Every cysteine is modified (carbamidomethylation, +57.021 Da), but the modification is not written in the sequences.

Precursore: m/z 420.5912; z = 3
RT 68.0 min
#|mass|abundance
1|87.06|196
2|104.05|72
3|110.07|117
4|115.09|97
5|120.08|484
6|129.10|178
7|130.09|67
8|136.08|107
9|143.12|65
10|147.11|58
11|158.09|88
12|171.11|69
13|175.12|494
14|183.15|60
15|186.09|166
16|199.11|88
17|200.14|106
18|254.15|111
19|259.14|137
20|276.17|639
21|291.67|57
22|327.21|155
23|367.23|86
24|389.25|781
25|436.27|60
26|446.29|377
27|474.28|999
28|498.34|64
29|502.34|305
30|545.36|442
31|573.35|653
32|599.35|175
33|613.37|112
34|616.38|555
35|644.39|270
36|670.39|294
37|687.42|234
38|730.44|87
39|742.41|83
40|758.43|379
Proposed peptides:
  RLGFVANLLTR, 99%
Calculated monoisotopic mass: 1258.7510 Da; Precursor error: +0.6 ppm; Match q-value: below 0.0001; Protein: Adenylyl-sulfate kinase (MXAN_4064, Q1D531); Location: 66-76; Taxon: Myxococcus xanthus
Fragment assignments: 87.06 is imm(N); 120.08 is imm(F); 143.12 is int. LG-CO; 158.09 is y1-NH3; 171.11 is int. LG; 175.12 is y1; 186.09 is int. AN; 259.14 is y2-NH3; 276.17 is y2; 327.21 is b3; 389.25 is y3; 446.29 is a4; 474.28 is b4; 502.34 is y4; 545.36 is a5; 573.35 is b5; 599.35 is y5-NH3; 616.38 is y5; 644.39 is b6; 670.39 is y6-NH3; 687.42 is y6; 730.44 is a7; 758.43 is b7

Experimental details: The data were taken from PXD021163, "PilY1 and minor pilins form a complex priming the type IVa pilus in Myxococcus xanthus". This sample is of Myxococcus xanthus DK 1622 origin. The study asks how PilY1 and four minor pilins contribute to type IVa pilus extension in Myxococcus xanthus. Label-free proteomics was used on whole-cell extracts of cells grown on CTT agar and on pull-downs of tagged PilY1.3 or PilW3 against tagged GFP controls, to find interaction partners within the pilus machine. Sample details: strain: DK1622 derivative. Digested with trypsin. Spectra from Q Exactive.